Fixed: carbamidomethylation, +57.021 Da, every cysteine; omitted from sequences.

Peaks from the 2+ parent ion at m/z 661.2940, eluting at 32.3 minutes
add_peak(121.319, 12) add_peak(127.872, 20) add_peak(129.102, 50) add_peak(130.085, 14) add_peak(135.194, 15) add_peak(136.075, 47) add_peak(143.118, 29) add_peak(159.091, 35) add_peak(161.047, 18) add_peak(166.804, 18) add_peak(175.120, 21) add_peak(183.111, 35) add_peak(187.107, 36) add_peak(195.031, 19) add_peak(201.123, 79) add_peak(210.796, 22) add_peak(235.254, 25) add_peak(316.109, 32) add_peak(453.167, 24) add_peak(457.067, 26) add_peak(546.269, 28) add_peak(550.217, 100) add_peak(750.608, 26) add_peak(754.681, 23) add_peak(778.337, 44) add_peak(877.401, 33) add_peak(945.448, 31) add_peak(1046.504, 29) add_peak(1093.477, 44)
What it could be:
* EVESVDLPHCH, probability 99%
Mods: only the fixed ones
Calculated mass: 1320.5769 Da
Matched intensity: 38%
Protein's organism: Homo sapiens
Specificity: one end was not made by the enzyme
Assignments: 201.12: a2, 316.11: y2, 453.17: y3, 550.22: y4, 778.34: y6, 877.40: y7, 1093.48: y9

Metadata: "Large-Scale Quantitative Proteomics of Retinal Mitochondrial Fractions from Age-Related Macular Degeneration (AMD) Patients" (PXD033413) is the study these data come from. The sample material stems from Homo sapiens. Sample conditions: material: retinal pigment epithelium, organelle-enriched fraction; clinical group: no AMD (Minnesota Grading System stage 1). Protein cleavage by trypsin. The instrument used was Orbitrap Fusion Lumos.